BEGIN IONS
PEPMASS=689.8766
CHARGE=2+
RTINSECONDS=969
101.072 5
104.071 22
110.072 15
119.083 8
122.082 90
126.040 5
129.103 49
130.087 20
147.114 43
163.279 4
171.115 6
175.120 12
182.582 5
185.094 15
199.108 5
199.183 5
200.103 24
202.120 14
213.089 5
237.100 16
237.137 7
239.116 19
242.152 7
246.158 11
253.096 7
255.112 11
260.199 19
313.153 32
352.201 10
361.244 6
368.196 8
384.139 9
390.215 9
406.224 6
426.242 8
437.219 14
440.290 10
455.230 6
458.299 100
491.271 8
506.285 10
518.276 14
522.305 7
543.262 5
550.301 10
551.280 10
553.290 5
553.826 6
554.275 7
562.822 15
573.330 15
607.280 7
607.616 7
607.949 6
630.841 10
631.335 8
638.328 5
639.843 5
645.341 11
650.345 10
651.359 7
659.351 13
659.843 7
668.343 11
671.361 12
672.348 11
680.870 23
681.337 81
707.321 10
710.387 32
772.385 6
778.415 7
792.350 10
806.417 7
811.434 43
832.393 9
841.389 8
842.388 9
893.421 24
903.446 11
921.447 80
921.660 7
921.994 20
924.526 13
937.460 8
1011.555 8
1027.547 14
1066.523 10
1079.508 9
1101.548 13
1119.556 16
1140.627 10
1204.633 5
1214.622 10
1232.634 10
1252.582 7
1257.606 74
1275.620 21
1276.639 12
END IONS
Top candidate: TH[+15.9949]LSLTHDPTLK
Certainty: fair, 75%
Other candidates: none
Neutral mass: 1377.739 Da
Fragment assignments: imm H (110.072), y1-H2O (129.103), y1-NH3 (130.087), y1 (147.114), internal PT-CO (171.115), internal DP-CO (185.094), internal PT (199.108), internal DP (213.089), b2-H2O (237.100), internal TH (239.116), internal HD (253.096), b2 (255.112), y2 (260.199), internal LTH (352.201), y3 (361.244), b3 (368.196), y7²⁺ (406.224), b4-H2O (437.219), y4-H2O (440.290), b4 (455.230), y4 (458.299), y9²⁺ (506.285), b5-H2O (550.301), b10-H2O²⁺ (551.280), y10-H2O²⁺ (553.826), y10²⁺ (562.822), y5 (573.330), y11-NH3²⁺ (630.841), b6-H2O (651.359), prec-H2O²⁺ (680.870), y6 (710.387), b7 (806.417), y7 (811.434), b8-H2O (903.446), b8 (921.447), y8 (924.526), y9 (1011.555), b10-H2O (1101.548), b10 (1119.556), b11-H2O (1214.622), b11 (1232.634)

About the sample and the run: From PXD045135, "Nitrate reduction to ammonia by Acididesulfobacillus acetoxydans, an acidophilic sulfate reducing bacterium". Source species: Acididesulfobacillus acetoxydans. Experimental condition: strain: DSM 29876; material: cells; medium: anoxic basal medium with glycerol and yeast extract; time: mid-exponential phase; treatment: nitrate as electron acceptor (20 mM nitrate). Proteolysis was carried out with trypsin. Fragment spectra were generated by HCD and measured on Orbitrap Exploris 480.